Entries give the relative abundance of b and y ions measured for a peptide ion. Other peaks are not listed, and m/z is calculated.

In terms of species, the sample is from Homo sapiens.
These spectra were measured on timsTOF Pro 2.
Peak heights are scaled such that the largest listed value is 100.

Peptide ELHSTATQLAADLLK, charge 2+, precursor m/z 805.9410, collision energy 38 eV
260.1969 88.7 = y2
380.1928 41.7 = b3
568.2725 100.0 = b5
639.3097 8.7 = b6
743.4662 44.3 = y7
868.4159 21.7 = b8
972.5724 51.3 = y9
981.5000 62.6 = b9
1043.6095 60.9 = y10
1052.5371 26.1 = b10
1123.5742 41.7 = b11
1144.6572 19.1 = y11
1231.6892 39.1 = y12
1238.6012 26.1 = b12

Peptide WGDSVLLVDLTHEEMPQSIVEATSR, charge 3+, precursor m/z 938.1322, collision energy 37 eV
363.1987 20.1 = y3
434.2358 64.0 = y4
446.1670 8.6 = b4
544.2908 72.7 = y10++
545.2354 100.0 = b5
563.2784 56.8 = y5
609.8110 33.8 = y11++
658.3195 43.2 = b6
662.3468 47.5 = y6
674.3323 38.8 = y12++
771.4036 7.9 = b7
775.4308 21.6 = y7
797.8910 71.2 = b14++
807.3831 25.9 = y14++
862.4629 13.0 = y8
863.4113 62.6 = b15++
870.4720 15.1 = b8
911.9376 44.6 = b16++
914.4489 15.8 = y16++
971.9624 61.1 = y17++
975.9669 44.6 = b17++
985.4989 32.4 = b9
1021.4966 55.4 = y18++
1076.0250 41.0 = b19++
1078.0386 26.6 = y19++
1087.5742 7.2 = y10
1134.5807 69.8 = y20++
1184.1149 91.4 = y21++
1218.6147 80.6 = y11
1227.6309 39.6 = y22++
1313.6550 30.9 = y24++

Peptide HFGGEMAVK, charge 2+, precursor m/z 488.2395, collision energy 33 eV
285.1346 54.5 = b2
317.2183 66.7 = y3
399.1775 43.9 = b4
448.2588 69.1 = y4
528.2202 72.4 = b5
659.2606 100.0 = b6
691.3444 50.4 = y7
730.2977 96.7 = b7
838.4128 54.5 = y8

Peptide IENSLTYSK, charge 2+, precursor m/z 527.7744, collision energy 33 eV
234.1448 62.4 = y2
357.1768 21.5 = b3
397.2082 70.9 = y3
444.2089 77.4 = b4
498.2558 64.5 = y4
611.3399 24.7 = y5
698.3719 44.1 = y6
812.4149 100.0 = y7
941.4575 61.3 = y8

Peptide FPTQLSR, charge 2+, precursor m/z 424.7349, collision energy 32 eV
245.1284 11.7 = b2
262.1510 16.6 = y2
375.2350 8.5 = y3
503.2936 28.2 = y4
587.3188 7.4 = b5
604.3413 100.0 = y5
701.3940 22.3 = y6

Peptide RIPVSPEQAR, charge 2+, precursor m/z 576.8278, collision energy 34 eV
374.2146 100.0 = y3
466.3136 63.1 = b4
553.3456 40.5 = b5
600.3100 88.1 = y5
687.3420 58.3 = y6
779.4410 73.8 = b7
786.4105 90.5 = y7
883.4632 54.8 = y8
907.4996 28.6 = b8
978.5367 67.9 = b9
996.5472 85.7 = y9

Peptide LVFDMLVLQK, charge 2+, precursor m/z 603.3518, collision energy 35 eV
275.1714 7.5 = y2
388.2554 100.0 = y3
475.2551 35.1 = b4
487.3239 41.0 = y4
600.4079 60.4 = y5
606.2956 46.3 = b5
719.3796 17.9 = b6
731.4484 52.2 = y6
846.4753 36.6 = y7
993.5438 72.4 = y8
1092.6122 20.2 = y9

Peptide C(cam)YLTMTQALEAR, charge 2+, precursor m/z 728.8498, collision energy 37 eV
324.1013 55.6 = b2
375.1987 48.8 = y3
437.1853 60.9 = b3
488.2827 28.5 = y4
538.2330 33.8 = b4
559.3198 33.8 = y5
687.3784 24.2 = y6
770.3212 31.9 = b6
788.4261 100.0 = y7
898.3798 8.7 = b7
919.4666 82.6 = y8
1020.5143 29.0 = y9
1133.5983 25.6 = y10
1211.5435 9.7 = b10
1296.6616 24.2 = y11

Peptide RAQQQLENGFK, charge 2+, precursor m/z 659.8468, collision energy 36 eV
294.1812 47.9 = y2
356.2041 8.4 = b3
465.2456 78.2 = y4
484.2627 100.0 = b4
594.2882 41.2 = y5
612.3212 91.6 = b5
725.4053 58.0 = b6
854.4479 34.4 = b7
968.4908 19.3 = b8
1025.5123 40.3 = b9
1172.5807 46.2 = b10

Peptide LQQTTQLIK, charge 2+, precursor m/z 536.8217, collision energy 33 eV
242.1499 100.0 = b2
373.2809 29.6 = y3
471.2562 19.8 = b4
501.3395 43.2 = y4
572.3038 31.5 = b5
602.3872 41.4 = y5
700.3624 24.1 = b6
703.4349 35.8 = y6
831.4935 27.8 = y7
959.5520 13.0 = y8